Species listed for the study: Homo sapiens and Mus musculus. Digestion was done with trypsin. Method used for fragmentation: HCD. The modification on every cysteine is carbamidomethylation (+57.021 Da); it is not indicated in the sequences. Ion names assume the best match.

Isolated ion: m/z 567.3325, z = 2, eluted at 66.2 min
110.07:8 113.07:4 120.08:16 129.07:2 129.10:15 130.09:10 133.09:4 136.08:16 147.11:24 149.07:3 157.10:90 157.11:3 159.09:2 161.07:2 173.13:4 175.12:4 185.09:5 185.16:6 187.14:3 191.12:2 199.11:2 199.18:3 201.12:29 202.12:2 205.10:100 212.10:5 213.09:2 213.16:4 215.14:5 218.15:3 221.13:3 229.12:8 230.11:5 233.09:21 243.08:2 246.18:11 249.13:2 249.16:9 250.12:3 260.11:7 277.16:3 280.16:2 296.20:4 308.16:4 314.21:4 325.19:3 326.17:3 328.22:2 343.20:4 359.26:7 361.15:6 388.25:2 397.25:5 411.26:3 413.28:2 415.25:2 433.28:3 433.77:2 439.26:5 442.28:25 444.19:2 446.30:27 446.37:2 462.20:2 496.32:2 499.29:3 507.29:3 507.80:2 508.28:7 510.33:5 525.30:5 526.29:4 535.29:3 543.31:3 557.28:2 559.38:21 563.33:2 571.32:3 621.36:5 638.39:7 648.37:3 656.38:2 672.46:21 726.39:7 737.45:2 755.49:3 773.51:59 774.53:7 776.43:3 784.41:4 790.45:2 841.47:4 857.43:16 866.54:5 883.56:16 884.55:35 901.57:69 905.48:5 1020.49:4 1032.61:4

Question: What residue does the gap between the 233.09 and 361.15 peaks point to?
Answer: gap=128.06; residue=glutamine (Q); residue mass=128.06

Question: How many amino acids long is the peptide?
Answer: Length: 10 residues.

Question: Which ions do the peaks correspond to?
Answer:
129.10: y1-H2O
130.09: y1-NH3
147.11: y1
173.13: internal-LS-CO
185.16: internal-LV-CO
187.14: internal-TL-CO
201.12: internal-LS
205.10: a2
212.10: internal-QT-H2O
213.16: internal-LV
215.14: internal-TL
230.11: internal-QT
233.09: b2
246.18: y2
260.11: internal-MQ
296.20: internal-LLS-H2O
314.21: internal-LLS
325.19: internal-QTL-H2O
328.22: y6-NH3(2+)
343.20: internal-QTL
359.26: y3
361.15: b3
413.28: internal-LSLV
415.25: internal-TLLS
442.28: y8-H2O(2+)
444.19: b4-H2O
446.30: y4
462.20: b4
507.80: y9-H2O(2+)
557.28: b5-H2O
559.38: y5
672.46: y6
773.51: y7
883.56: y8-H2O
884.55: y8-NH3
901.57: y8
1032.61: y9

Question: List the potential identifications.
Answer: TMQTLLSLVK (very strong, 99%)

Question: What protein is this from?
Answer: Hypoxanthine-guanine phosphoribosyltransferase (Hprt1, P00493, Mus musculus), residues 142 to 151.

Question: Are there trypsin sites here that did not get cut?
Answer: Zero.